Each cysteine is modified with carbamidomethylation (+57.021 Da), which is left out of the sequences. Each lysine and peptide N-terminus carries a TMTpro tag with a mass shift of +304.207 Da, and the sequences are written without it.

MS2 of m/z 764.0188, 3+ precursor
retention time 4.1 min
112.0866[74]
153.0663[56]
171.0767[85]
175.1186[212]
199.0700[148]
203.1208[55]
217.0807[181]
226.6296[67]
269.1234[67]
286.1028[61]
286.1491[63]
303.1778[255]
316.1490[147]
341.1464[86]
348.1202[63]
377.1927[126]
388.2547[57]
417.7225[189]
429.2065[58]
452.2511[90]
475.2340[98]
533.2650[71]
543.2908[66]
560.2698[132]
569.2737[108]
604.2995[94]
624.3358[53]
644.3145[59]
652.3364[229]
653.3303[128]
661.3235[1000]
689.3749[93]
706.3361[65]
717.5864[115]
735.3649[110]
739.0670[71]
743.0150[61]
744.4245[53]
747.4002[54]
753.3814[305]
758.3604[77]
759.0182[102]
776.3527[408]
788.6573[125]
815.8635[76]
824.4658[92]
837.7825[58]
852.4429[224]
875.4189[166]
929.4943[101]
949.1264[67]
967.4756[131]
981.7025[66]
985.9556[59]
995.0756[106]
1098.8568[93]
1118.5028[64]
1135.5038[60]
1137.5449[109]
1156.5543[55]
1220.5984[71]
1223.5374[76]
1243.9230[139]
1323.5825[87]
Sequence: M(+15.99)AETVDTSEMVN(+0.98)GATEQR
How sure: 99%
Chemical formula: C85[13C]7H153N23[15N]2O38S2
Error: -3.5 ppm
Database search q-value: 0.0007
Species: Homo sapiens
Fragment ions:
112.0866[74] <imm R-17>
153.0663[56] <?>
171.0767[85] <?>
175.1186[212] <y1>
199.0700[148] <int DT-18>
203.1208[55] <?>
217.0807[181] <int DT>
226.6296[67] <?>
269.1234[67] <?>
286.1028[61] <?>
286.1491[63] <y2-17>
303.1778[255] <y2>
316.1490[147] <int TVD>
341.1464[86] <?>
348.1202[63] <int SEM>
377.1927[126] <?>
388.2547[57] <?>
417.7225[189] <?>
429.2065[58] <y8-18^2>
452.2511[90] <b1>
475.2340[98] <?>
533.2650[71] <y4>
543.2908[66] <?>
560.2698[132] <?>
569.2737[108] <?>
604.2995[94] <y5>
624.3358[53] <a3>
644.3145[59] <?>
652.3364[229] <b3>
653.3303[128] <?>
661.3235[1000] <y6>
689.3749[93] <b4-64>
706.3361[65] <?>
717.5864[115] <?>
735.3649[110] <b4-18>
739.0670[71] <?>
743.0150[61] <?>
744.4245[53] <?>
747.4002[54] <?>
753.3814[305] <b4>
758.3604[77] <?>
759.0182[102] <?>
776.3527[408] <y7>
788.6573[125] <?>
815.8635[76] <?>
824.4658[92] <?>
837.7825[58] <?>
852.4429[224] <b5>
875.4189[166] <y8>
929.4943[101] <?>
949.1264[67] <?>
967.4756[131] <b6>
981.7025[66] <?>
985.9556[59] <?>
995.0756[106] <?>
1098.8568[93] <?>
1118.5028[64] <?>
1135.5038[60] <y10>
1137.5449[109] <b8-18>
1156.5543[55] <?>
1220.5984[71] <b9-64>
1223.5374[76] <?>
1243.9230[139] <?>
1323.5825[87] <y12>

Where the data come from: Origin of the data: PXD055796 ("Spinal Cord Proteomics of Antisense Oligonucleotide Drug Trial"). The sample was prepared from Homo sapiens. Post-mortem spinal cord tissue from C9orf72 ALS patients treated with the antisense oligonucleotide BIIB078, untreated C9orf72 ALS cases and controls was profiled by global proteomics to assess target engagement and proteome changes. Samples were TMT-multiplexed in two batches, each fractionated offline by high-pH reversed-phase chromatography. Sample details: run type: fraction series; material: spinal cord tissue; extract: high-pH reversed-phase peptide fraction; fraction: 28. The peptides result from digestion with trypsin. The mass spectrometer used was Orbitrap Astral, with HCD as the fragmentation method.